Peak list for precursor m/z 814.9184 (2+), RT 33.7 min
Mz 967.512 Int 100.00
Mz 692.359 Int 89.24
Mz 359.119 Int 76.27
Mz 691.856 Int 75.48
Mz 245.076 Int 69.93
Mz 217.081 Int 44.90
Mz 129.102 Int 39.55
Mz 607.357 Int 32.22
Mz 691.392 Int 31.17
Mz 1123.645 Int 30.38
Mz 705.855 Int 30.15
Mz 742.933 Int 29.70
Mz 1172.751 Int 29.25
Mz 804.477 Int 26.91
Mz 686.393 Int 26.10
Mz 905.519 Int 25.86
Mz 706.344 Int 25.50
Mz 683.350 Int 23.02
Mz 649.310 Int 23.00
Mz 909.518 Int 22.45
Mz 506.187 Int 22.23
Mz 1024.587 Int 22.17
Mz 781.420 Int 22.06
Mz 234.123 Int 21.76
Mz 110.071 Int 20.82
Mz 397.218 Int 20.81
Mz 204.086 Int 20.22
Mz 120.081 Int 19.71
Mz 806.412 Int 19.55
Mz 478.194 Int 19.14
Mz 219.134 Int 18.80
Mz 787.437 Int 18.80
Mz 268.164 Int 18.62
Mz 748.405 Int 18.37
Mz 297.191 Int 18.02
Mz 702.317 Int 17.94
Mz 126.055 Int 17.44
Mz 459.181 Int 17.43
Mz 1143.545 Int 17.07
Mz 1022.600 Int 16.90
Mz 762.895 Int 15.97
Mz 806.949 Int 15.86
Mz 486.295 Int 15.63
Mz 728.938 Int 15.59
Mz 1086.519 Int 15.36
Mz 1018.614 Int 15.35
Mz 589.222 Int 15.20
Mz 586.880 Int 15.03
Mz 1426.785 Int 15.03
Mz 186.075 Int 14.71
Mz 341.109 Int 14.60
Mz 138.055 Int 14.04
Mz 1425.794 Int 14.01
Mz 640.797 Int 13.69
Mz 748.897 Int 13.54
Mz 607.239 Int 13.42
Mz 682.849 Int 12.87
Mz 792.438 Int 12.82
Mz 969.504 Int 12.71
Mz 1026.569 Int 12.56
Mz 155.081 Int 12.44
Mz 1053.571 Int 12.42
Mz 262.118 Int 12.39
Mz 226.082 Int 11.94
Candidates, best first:
1. DENFTLKHTGPGILS, 99%
Formula: C72H113N19O24 | Calculated mass: 1627.8206 Da | Intensity explained: 40% | Cleavages seen: 10 of 14 | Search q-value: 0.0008 | Stretches of unproven order: D1-E2, H8-T9, P11-G12, L14-S15
Interpreted peaks:
ion	m/z
y2	219.134
y5	486.295
y8	781.420
y9	909.518
y10	1022.600
y11	1123.645
b2	245.076
b3	359.119
b4	506.187
b5	607.239
b9	1086.519
b10	1143.545
b12^2	649.310
b13^2	705.855
y14-18^2	748.405
y14-17^2	748.897
b3-18	341.109
b5-18	589.222
b6-18	702.317
b12-17^2	640.797
a2	217.081
a4	478.194
parent-17^2	806.412
int PGI	268.164
immonium H	110.071
immonium F	120.081

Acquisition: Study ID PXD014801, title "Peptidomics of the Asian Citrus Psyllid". The sample analysed here came from Diaphorina citri. The experiment did not involve protease digestion of the sample. Acquisition instrument: Orbitrap Fusion Lumos.